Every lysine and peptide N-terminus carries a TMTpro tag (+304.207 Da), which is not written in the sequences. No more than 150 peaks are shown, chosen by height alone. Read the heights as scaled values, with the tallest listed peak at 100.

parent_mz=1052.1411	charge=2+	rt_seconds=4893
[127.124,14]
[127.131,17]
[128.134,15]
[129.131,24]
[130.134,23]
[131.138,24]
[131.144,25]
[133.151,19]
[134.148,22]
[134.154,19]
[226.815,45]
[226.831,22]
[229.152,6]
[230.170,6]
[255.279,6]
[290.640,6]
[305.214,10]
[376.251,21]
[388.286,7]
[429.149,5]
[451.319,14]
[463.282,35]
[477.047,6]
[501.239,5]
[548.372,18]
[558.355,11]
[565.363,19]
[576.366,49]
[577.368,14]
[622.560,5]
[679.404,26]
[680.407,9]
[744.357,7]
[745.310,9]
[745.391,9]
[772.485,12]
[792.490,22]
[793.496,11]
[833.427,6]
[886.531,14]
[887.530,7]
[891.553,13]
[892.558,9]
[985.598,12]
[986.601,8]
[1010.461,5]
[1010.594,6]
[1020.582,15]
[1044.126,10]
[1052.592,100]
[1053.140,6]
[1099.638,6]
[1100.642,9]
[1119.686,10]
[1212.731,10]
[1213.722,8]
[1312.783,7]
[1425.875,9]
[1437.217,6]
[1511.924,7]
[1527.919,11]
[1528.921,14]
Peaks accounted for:
576.366  b3
463.282  b2
679.404  y3
131.144  reporter
129.131  reporter
131.138  reporter
130.134  reporter
792.490  y4
134.148  reporter
376.251  b1
134.154  reporter
133.151  reporter
565.363  y2
548.372  a3
127.131  reporter
128.134  reporter
451.319  y1
577.368  b3 13C
127.124  reporter
886.531  b6
1528.921  y11 13C
891.553  y5
772.485  b5
985.598  b7
793.496  y4 13C
558.355  b3-H2O
1527.919  y11
305.214  whole tag
1212.731  b9
680.407  y3 13C
892.558  y5 13C
986.601  b7 13C
887.530  b6 13C
1099.638  b8
Top hit: ASLPVNVNIVINNK, 99%
Mods: only the fixed ones | Formula: C82[13C]14H165N21[15N]4O26 | Calculated monoisotopic mass: 2102.2709 Da | Precursor mass error: -1.5 ppm | Intensity explained: 63% | Bonds covered: 12 of 13 | Source protein: L-glutamate gamma-semialdehyde dehydrogenase (putA, Q6MNK1) | Position in protein: 489-502 | Species: Bdellovibrio bacteriovorus

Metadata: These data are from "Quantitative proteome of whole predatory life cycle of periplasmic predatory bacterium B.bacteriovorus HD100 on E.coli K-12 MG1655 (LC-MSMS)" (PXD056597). Material from Bdellovibrio bacteriovorus HD100 was analysed. Sample details: strain: HD100 and K-12 MG1655; material: cell pellet; genotype: wild type; medium: Ca/HEPES buffer. Enzyme used for proteolysis: trypsin. Spectrometer: Orbitrap Fusion Lumos.